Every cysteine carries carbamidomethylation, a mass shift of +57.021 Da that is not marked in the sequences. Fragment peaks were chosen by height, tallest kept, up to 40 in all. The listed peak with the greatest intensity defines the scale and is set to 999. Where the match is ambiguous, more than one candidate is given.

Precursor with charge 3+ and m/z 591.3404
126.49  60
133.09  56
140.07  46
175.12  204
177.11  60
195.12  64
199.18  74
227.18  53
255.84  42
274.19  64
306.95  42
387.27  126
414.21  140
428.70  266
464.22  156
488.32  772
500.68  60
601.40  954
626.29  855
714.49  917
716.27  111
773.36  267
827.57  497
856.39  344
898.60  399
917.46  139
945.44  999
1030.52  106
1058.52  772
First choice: RGQ(+0.98)APDFTALILTLVR - very likely
Mods: deamidation on Q3
Monoisotopic mass: 1770.9992 Da
Error: +0.1 ppm
Bonds covered: 11 of 15
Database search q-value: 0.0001
Neutral mass: 1770.999 Da
Stretches of unproven order: R1-A4, P5-D6
Ions assigned: y1 175.12, LI-CO internal 199.18, LI internal 227.18, y2 274.19, y3 387.27, b4 414.21, b8-H2O 2+ 428.70, b9-H2O 2+ 464.22, y4 488.32, y5 601.40, b6 626.29, y6 714.49, b7 773.36, y7 827.57, b8-H2O 856.39, y8 898.60, b9 945.44, a10 1030.52, b10 1058.52

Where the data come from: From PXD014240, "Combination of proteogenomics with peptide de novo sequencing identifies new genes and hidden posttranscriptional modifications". Derived from Sordaria macrospora. The sample: strain: R19027 (wild type); genotype: wild type; genome: PRJNA391581; material: mycelium; time: 7 days; medium: BMM liquid medium; method: trypsin digestion, pH 8. Proteolysis was carried out with trypsin.